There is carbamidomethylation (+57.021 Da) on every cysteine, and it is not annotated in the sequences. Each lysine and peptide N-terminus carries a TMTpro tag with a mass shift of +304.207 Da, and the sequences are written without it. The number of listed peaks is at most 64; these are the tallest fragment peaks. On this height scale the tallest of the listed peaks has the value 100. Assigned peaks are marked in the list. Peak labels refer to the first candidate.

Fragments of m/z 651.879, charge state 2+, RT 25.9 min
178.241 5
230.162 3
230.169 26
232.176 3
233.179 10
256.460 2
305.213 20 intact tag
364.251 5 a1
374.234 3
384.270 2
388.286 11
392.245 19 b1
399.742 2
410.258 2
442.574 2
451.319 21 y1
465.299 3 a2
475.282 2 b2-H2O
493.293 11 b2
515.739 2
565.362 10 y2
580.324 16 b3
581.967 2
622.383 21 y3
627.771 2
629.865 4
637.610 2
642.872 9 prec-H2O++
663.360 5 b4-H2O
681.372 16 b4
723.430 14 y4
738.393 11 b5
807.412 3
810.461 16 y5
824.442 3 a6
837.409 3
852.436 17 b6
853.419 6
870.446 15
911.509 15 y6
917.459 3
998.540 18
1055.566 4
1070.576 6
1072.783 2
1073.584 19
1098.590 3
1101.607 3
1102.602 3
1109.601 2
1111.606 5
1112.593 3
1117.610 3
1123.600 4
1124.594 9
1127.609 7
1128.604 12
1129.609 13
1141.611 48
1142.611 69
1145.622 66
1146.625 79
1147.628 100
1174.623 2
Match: STSTGNK, probability 0.99
Molecular formula: C42[13C]14H97N11[15N]4O19
Calculated monoisotopic mass: 1301.7436 Da
Explained intensity: 28%
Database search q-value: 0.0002
Protein: Cytospin-A (SPECC1L, Q69YQ0)
Position in protein: 111-117
Observed mass: 1301.743 Da
Order not shown by the fragments: none

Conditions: Organism: Homo sapiens. Conditions of this sample: strain: GSC456; material: glioblastoma stem cells; health: glioblastoma; fraction: 04. The digest was prepared with trypsin. Tandem mass spectra were obtained on Orbitrap Fusion Lumos by means of HCD fragmentation.